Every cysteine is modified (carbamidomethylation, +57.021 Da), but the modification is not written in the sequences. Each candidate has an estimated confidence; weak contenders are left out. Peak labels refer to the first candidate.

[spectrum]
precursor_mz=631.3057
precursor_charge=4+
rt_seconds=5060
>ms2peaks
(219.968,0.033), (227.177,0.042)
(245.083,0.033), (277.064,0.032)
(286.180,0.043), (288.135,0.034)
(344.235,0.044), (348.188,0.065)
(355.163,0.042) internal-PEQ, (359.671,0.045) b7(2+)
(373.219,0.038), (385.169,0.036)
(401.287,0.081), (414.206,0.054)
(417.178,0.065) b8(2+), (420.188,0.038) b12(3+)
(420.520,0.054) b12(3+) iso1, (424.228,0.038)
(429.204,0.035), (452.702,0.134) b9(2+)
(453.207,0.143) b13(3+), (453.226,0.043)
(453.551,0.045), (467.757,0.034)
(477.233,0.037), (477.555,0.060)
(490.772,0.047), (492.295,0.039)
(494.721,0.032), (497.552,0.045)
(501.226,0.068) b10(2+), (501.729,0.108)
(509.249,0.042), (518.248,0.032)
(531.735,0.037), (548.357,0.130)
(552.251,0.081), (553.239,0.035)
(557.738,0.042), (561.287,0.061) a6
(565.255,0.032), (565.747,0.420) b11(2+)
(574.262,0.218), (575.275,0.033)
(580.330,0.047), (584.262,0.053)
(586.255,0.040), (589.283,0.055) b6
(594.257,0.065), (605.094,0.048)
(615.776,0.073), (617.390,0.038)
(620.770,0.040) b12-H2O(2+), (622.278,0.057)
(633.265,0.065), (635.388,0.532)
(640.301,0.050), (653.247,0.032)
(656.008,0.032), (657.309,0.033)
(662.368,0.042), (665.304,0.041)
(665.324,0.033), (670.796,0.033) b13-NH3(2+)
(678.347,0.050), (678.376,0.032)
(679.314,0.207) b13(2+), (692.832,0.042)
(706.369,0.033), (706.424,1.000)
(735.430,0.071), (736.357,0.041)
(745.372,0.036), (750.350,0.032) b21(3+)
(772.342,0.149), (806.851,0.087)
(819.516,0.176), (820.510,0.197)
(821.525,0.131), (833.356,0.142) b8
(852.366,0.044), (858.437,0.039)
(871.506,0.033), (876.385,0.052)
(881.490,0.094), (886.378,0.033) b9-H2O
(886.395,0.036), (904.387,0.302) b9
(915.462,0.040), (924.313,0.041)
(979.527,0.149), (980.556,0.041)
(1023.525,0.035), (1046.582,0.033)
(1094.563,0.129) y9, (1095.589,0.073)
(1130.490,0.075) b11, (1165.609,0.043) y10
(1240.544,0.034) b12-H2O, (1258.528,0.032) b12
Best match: SGHAVHEDAPEQVAECIASFLVR - highly likely
Modifications: only the fixed ones
Elemental formula: C108H168N32O36S
Share of listed intensity explained: 28%
Cleavages seen: 10 of 22
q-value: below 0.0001
Neutral mass: 2521.194 Da
Order not fixed by the main ion series: S1-H6, E15-L21, V22-R23

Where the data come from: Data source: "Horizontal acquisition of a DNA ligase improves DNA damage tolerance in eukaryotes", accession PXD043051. The sample was prepared from Adineta vaga. Experimental condition: material: whole animal soluble protein extract. Digestion protease: trypsin. Acquired on timsTOF Pro.